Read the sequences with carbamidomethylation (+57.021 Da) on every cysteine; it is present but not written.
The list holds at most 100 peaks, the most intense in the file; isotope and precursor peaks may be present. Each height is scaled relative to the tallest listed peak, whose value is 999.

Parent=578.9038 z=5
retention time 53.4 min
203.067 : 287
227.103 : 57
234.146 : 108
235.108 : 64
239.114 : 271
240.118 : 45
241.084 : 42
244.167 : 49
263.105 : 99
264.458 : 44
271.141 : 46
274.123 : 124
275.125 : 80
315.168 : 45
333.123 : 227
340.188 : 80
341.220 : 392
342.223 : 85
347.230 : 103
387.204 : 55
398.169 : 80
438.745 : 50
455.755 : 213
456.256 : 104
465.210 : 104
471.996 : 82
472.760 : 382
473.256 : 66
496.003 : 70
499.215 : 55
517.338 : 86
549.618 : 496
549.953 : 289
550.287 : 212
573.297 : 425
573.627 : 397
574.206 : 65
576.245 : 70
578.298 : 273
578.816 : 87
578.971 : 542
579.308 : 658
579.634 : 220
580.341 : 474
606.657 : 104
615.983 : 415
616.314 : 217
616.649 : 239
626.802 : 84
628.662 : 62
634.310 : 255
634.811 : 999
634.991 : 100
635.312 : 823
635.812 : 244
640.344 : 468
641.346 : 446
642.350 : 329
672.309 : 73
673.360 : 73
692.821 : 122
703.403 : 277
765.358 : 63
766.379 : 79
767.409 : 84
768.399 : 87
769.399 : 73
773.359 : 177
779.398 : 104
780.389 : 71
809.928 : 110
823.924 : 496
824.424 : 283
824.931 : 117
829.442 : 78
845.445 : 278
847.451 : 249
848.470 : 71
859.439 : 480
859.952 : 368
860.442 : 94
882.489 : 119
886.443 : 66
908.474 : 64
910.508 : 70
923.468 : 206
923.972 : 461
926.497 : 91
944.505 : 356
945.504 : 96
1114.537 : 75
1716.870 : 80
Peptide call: AQRPSQVHGLRDETAAQTPGSGEAVLSK, 90%
Chemical formula: C120H200N40O43 | Calculated monoisotopic mass: 2889.4693 Da | Explained intensity: 37% | Backbone bonds with an ion: 11 of 27 | Protein match: Transport and Golgi organization protein 1 homolog (Mia3, Q8BI84) | Protein's organism: Mus musculus | Observed mass: 2889.483 Da | Order not shown by the fragments: A1-V7, H8-D12, E13-A15, G20-S21, G22-E23, A24-V25, S27-K28
Peaks accounted for:
234.146: y2
271.141: int. AAQ
315.168: int. SQV
347.230: y3
387.204: y8-17^2
472.760: y10^2
499.215: int. PGSGEA
517.338: y5
549.618: b15^3
549.953: b15^3 M+1
550.287: b15^3 M+2
573.297: b16^3
573.627: b16^3 M+1
615.983: b17^3
616.314: b17^3 M+1
616.649: b17^3 M+2
673.360: b12^2
703.403: y7
767.409: b7
779.398: b14-18^2
823.924: b15^2
824.424: b15^2 M+1
824.931: b15^2 M+2
829.442: y9-18
847.451: y9
859.439: b16^2
886.443: b26^3
923.468: b17^2
926.497: y10-18
944.505: y10
945.504: y10 M+1
1114.537: b22-17^2

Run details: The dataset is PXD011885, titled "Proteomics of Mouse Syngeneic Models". The analysed material came from Mus musculus. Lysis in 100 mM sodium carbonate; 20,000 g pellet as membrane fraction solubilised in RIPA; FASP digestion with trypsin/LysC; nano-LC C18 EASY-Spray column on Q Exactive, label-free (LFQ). The sample: strain: A20; tumor type: B cell lymphoma; extract: membrane-enriched fraction. The enzyme used for digestion was trypsin. Instrument = Q Exactive; fragmentation = HCD.